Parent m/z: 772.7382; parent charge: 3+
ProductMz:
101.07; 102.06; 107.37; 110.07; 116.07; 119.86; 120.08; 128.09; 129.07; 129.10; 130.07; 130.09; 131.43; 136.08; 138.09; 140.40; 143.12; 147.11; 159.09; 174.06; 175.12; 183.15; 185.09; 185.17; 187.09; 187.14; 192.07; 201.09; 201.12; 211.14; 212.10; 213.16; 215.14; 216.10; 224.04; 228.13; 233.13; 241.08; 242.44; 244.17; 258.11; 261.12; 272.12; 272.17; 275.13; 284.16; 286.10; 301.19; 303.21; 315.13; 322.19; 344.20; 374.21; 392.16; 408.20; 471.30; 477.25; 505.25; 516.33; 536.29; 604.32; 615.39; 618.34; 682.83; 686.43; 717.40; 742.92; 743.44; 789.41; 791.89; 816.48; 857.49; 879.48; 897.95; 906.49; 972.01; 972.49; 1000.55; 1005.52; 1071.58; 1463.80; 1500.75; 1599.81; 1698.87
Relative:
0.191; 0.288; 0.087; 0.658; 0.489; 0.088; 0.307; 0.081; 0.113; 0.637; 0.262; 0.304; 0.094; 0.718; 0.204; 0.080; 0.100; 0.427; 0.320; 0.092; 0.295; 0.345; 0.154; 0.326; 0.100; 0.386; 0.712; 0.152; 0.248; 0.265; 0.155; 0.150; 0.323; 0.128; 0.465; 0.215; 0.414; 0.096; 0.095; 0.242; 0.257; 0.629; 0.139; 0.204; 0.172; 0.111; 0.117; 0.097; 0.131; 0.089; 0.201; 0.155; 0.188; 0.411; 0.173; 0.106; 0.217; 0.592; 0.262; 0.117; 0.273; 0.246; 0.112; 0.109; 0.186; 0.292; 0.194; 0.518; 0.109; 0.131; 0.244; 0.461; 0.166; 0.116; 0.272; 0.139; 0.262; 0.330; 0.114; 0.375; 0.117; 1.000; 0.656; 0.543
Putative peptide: IPYMLVVGDQEAE[+14.0157]NGAVNVRK [90%]
Mods: methylation on E13
Elemental formula: C101H166N28O32S
Bond coverage: 15 of 20
Taxon: Bacillus subtilis
Order not fixed by the main ion series: I1-P2, G8-E11, N18-V19
Marked peaks: 147.11 is y1; 303.21 is y2; 516.33 is y4; 615.39 is y5; 686.43 is y6; 743.44 is y7; 857.49 is y8; 1000.55 is y9; 1071.58 is y10; 536.29 is y10++; 1500.75 is y14; 1599.81 is y15; 1698.87 is y16; 906.49 is y17++; 972.01 is y18++; 211.14 is b2; 374.21 is b3; 505.25 is b4; 618.34 is b5; 717.40 is b6; 816.48 is b7; 129.10 is y1-H2O; 130.09 is y1-NH3; 791.89 is y15-NH3++; 183.15 is a2; 477.25 is a4; 129.07 is int GA; 185.17 is int LV-CO; 201.09 is int EA; 213.16 is int LV; 228.13 is int GAV; 233.13 is int PY-CO; 258.11 is int QE; 261.12 is int PY; 272.12 is int VGD; 315.13 is int E[+14.0157]NG; 344.20 is int MLV; 392.16 is int PYM; 408.20 is int YML; 604.32 is int PYMLV; 101.07 is imm Q; 102.06 is imm E; 136.08 is imm Y

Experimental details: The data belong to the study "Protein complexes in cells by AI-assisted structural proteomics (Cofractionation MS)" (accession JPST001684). Taxon: Bacillus subtilis subsp. subtilis str. 168. Sample conditions: strain: 168. Protease used: trypsin. Source instrument: Q Exactive.